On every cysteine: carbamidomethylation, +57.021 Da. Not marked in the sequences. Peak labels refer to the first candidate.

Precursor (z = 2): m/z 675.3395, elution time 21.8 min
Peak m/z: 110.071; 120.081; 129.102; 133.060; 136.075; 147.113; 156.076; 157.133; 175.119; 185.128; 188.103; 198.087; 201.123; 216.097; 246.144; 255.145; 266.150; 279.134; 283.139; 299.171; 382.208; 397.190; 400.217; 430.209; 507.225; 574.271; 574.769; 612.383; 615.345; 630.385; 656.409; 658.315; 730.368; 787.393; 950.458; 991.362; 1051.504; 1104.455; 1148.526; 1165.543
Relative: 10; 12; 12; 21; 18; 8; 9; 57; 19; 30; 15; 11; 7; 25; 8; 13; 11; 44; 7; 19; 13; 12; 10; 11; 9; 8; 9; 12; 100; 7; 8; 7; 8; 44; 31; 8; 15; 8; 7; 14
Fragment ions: 175.119 (y1 +R), 615.345 (y5), 730.368 (y6 +D), 787.393 (y7 +G), 950.458 (y8 +Y), 1051.504 (y9 +T), 1165.543 (y10 +N), 185.128 (b2 +AI), 299.171 (b3 +N), 400.217 (b4 +T), 1148.526 (y10-NH3), 574.271 (y10-H2O²⁺), 574.769 (y10-NH3²⁺), 382.208 (b4-H2O), 157.133 (a2), 188.103 (int. NT-CO), 198.087 (int. NT-H2O), 216.097 (int. NT), 136.075 (immonium Y)
Best hit: AINTYGDPETIR, near certain
Formula: C58H92N16O21
Cleavages seen: 7 of 11
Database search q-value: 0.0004
Precursor neutral mass: 1348.664 Da
Order taken from the database: A1-I2, P8-I11

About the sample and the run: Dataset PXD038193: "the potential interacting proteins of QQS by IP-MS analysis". The sample was prepared from Arabidopsis thaliana. Experimental condition: material: anthers; time: flower stage 12-15; genotype: QQS overexpression (35S:QQS-GFP); extract: anti-GFP immunoprecipitation. The protein sample was treated with trypsin for digestion. Fragmentation was carried out by HCD, with LTQ as the instrument.